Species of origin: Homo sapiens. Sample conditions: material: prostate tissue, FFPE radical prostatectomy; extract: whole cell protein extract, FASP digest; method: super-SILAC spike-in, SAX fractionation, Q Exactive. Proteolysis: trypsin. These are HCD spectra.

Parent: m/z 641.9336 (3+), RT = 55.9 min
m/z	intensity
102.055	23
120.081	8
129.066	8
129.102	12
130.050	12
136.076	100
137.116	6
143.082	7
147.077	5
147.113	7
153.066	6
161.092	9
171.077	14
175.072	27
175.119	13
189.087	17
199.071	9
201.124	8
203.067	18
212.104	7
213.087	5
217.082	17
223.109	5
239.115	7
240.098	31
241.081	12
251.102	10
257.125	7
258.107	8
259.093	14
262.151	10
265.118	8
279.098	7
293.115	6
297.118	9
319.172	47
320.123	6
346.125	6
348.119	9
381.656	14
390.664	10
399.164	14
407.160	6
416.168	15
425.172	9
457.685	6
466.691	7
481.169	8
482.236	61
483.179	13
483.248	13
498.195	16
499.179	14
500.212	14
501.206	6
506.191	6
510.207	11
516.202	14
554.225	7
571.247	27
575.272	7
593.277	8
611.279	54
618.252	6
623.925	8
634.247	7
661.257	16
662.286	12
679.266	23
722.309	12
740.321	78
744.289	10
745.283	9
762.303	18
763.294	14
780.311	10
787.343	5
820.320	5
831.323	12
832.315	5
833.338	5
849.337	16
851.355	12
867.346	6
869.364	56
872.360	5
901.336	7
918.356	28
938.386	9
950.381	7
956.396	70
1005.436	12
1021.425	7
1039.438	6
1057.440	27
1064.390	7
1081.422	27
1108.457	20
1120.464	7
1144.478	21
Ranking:
1) QQGSDYTSTSEEEYGSR - 99%
Elemental formula: C77H114N22O36
Calculated monoisotopic mass: 1922.7766 Da
Mass error: +1.2 ppm
Matched intensity: 65%
Bond coverage: 14 of 16
Neutral mass: 1922.779 Da
Residues whose order the peaks leave open: G3-S4
Ions assigned: 136.08 (immonium Y), 740.32 (y6), 956.40 (y8), 482.24 (y4), 869.36 (y7), 611.28 (y5), 319.17 (y3), 240.10 (b2-NH3), 1057.44 (y9), 175.07 (internal-SD-CO), 679.27 (b6), 102.06 (immonium E), 1144.48 (y10), 203.07 (internal-SD), 762.30 (y13^2), 217.08 (internal-SE), 189.09 (internal-TS), 849.34 (b8-H2O), 498.20 (b5-H2O), 661.26 (b6-H2O), 516.20 (b5), 763.29 (b7-NH3), 499.18 (b5-NH3), 259.09 (internal-EE), 171.08 (internal-TS-H2O), 175.12 (y1), 851.36 (y7-H2O), 241.08 (internal-EE-H2O), 722.31 (y6-H2O), 251.10 (internal-DY-CO), 780.31 (b7), 262.15 (y2), 161.09 (internal-TS-CO), 938.39 (y8-H2O), 199.07 (internal-SE-H2O), 297.12 (b3-NH3), 265.12 (internal-YT), 257.13 (b2), 279.10 (internal-DY), 950.38 (b9-H2O), 239.12 (b2-H2O), 293.12 (internal-EY), 867.35 (b8), 346.13 (internal-SEE), 1039.44 (y9-H2O)